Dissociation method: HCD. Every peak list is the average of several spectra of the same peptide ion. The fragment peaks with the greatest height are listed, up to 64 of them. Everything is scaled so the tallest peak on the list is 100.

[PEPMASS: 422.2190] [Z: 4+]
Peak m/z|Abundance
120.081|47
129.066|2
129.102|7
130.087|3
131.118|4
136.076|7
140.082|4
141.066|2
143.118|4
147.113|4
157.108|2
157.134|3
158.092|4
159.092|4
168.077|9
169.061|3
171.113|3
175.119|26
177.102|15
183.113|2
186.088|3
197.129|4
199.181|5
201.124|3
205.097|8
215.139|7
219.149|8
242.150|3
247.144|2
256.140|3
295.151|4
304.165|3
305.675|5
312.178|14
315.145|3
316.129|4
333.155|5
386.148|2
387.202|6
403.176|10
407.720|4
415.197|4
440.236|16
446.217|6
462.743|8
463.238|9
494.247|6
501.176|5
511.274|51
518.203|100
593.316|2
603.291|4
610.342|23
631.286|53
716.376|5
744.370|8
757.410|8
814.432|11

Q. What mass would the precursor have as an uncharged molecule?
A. 1684.847 Da, found by subtracting 1.00728 from the m/z and multiplying the difference by 4.

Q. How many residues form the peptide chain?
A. 14 amino acid residues.

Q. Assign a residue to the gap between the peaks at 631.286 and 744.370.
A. Observed 113.084, residue mass 113.084, matched to leucine or isoleucine (L/I).

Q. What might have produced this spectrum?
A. RMDDLLQGFVAQHR
Probability: 99%
Could also be: none close

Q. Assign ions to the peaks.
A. y(1) = 175.119, y(2) = 312.178, y(3) = 440.236, y(4) = 511.274, y(4)^2 = 256.140, y(5) = 610.342, y(5)^2 = 305.675, y(6) = 757.410, y(7) = 814.432, y(7)^2 = 407.720, b(3) = 403.176, b(4) = 518.203, b(5) = 631.286, b(6) = 744.370, y(1)-18 = 157.108, y(1)-17 = 158.092, y(2)-17 = 295.151, y(4)-17 = 494.247, y(5)-17 = 593.316, y(8)-17^2 = 463.238, b(3)-17 = 386.148, b(4)-17 = 501.176, a(5) = 603.291, a(6) = 716.376, int(VA-28) = 143.118, int(VA) = 171.113, int(GF-28) = 177.102, int(QG) = 186.088, int(GF) = 205.097, int(FV-28) = 219.149, int(LQ) = 242.150, int(FV) = 247.144, int(GFV) = 304.165, int(QGF) = 333.155, immonium F = 120.081

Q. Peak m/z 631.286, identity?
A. mz=631.286; ion=b(5); description=the first 5 residues (RMDDL), charge 1+

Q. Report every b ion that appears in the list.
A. b3, b4, b5 and b6.

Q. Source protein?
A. Pyrimidine/purine nucleotide 5'-monophosphate nucleosidase (ppnN, P0ADR8), residues 425 to 438.

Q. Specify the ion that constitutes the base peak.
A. The ion at m/z 518.203 is b(4), corresponding to the first 4 residues (RMDD), charge 1+.